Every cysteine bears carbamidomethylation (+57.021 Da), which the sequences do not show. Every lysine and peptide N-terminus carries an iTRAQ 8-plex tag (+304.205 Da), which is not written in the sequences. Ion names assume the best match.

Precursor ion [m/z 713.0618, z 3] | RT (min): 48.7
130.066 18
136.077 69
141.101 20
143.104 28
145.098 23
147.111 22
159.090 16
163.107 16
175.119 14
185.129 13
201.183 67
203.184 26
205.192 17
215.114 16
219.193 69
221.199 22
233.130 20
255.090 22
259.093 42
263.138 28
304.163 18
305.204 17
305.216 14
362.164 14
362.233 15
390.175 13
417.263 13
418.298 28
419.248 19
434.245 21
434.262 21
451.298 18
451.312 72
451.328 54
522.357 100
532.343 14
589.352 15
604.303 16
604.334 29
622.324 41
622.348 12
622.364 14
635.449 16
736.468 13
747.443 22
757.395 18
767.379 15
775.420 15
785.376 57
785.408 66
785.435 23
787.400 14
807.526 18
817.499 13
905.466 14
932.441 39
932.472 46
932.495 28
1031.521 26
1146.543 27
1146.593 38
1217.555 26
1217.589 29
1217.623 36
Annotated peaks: y_1 +K at 451.312 | y_2 +A at 522.357 | y_3 +I at 635.449 | y_5 +AT at 807.526 | b_1 +E at 434.262 | b_3 +ST at 622.324 | b_4 +Y at 785.408 | b_5 +F at 932.472 | b_6 +V at 1031.521 | b_7 +D at 1146.543 | b_8 +A at 1217.589 | b_3-H2O at 604.334 | b_4-H2O at 767.379 | immonium Y at 136.077 | tag ion at 305.216
First choice: ESTYFVDAIATIAK - 99%
Mods: only the fixed ones; Theoretical neutral mass: 2136.1928 Da; Taxon: Arachis hypogaea; Residues the ladder does not order: S2-T3, A10-T11

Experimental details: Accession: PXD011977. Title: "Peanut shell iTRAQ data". The biological material was derived from Arachis hypogaea. Digest: trypsin. Instrument of acquisition: TripleTOF 5600.